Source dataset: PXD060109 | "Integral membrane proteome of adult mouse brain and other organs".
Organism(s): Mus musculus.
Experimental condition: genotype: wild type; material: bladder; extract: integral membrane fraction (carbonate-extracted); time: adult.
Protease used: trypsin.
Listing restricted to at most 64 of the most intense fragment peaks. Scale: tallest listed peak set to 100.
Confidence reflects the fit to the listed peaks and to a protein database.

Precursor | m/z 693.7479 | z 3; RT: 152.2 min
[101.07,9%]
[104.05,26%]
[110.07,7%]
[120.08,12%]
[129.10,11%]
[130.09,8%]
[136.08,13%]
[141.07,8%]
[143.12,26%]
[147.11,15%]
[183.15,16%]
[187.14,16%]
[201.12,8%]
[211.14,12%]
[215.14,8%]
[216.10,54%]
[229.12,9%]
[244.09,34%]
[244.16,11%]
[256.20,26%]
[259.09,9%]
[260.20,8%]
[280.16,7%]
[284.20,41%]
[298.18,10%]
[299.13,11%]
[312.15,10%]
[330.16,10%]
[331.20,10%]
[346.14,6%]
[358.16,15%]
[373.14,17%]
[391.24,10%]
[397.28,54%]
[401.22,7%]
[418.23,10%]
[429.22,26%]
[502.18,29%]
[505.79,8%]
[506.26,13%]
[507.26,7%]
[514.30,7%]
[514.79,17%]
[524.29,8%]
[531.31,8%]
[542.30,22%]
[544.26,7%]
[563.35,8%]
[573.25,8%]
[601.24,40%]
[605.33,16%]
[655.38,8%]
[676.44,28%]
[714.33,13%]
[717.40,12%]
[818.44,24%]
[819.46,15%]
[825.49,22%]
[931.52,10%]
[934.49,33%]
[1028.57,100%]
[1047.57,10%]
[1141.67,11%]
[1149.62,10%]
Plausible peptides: {"[+57.0215]-IILPSLMLLPLTWLSSPK": "75%"}
Neutral mass: 2078.222 Da
Ions assigned: 104.05 imm. M, 129.10 y1-H2O, 130.09 y1-NH3, 143.12 a1, 147.11 y1, 183.15 internal-LP-CO, 187.14 internal-LT-CO, 201.12 internal-SL, 211.14 internal-LP, 215.14 internal-LT, 244.16 y2, 256.20 a2, 280.16 internal-LPS-H2O, 284.20 b2, 298.18 internal-LPS, 331.20 y3, 397.28 b3, 401.22 internal-LTW, 418.23 y4, 429.22 internal-PSLM, 505.79 y9-H2O^2, 514.30 internal-LTWL, 514.79 y9^2, 531.31 y5, 542.30 internal-PSLML, 563.35 b5-H2O, 655.38 internal-PSLMLL, 676.44 b6-H2O, 717.40 y6, 818.44 y7, 825.49 b7, 931.52 y8, 1028.57 y9, 1141.67 y10